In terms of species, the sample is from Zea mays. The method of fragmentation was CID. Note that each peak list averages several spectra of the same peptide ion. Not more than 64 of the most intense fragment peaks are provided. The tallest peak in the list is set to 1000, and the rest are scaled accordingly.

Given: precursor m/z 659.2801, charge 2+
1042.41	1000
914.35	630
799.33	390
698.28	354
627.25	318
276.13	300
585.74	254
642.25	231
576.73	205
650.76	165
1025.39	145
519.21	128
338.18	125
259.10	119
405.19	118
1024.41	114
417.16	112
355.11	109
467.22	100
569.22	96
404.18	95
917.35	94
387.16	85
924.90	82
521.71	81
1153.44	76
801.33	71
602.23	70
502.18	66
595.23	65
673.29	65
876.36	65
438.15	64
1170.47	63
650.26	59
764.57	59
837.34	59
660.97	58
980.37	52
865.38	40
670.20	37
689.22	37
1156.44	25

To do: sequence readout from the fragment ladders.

Charge 2+ and m/z 659.2801 put the neutral mass of the precursor at 1316.546 Da.

y ions read from the C-terminal end; the starting point is water plus a proton (19.018):
y2 338.18: +319.16 = maybe R + Y; order not shown
y3 467.22: +129.04 = E
y ion 627.25: +160.03 = maybe C + G; order not shown
y ion 698.28: +71.03 = A
y ion 799.33: +101.05 = T
y ion 914.35: +115.02 = D
y ion 1042.41: +128.06 = Q
y ion 1170.47: +128.06 = Q
From the end of the y ladder to the whole peptide (MH+): 147.08 = F

b ladder from the N-terminus, baseline proton = 1.007:
b2 276.13: +275.12 = maybe F + Q, or K + M(+15.99); order not shown
b3 404.18: +128.05 = Q
b4 519.21: +115.03 = D
b ion 980.37: +461.16 = an unread stretch
Last b -> MH+ - H2O (whole peptide): 319.17 = maybe R + Y; order not shown

So far the sequence reads FQQDTA[160.03 Da]E[319.16 Da], with masses in place of the unread parts.

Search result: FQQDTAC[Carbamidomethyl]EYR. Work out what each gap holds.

160.03: C[Carbamidomethyl], 160.031 by calculation
319.16: YR, 319.164 by calculation
Its calculated mass is 1316.546 Da, and the precursor gives 1316.546.

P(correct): 0.99
Fragment assignments:
m/z 338.18: y2
m/z 467.22: y3
m/z 627.25: y4
m/z 698.28: y5
m/z 799.33: y6
m/z 914.35: y7
m/z 1042.41: y8
m/z 521.71: y8²⁺
m/z 1170.47: y9
m/z 585.74: y9²⁺
m/z 276.13: b2
m/z 404.18: b3
m/z 519.21: b4
m/z 980.37: b8
m/z 1024.41: y8-H2O
m/z 1025.39: y8-NH3
m/z 1153.44: y9-NH3
m/z 576.73: y9-H2O²⁺
m/z 259.10: b2-NH3
m/z 387.16: b3-NH3
m/z 502.18: b4-NH3
m/z 673.29: b6-H2O
m/z 650.26: parent-H2O²⁺
m/z 650.76: parent-NH3²⁺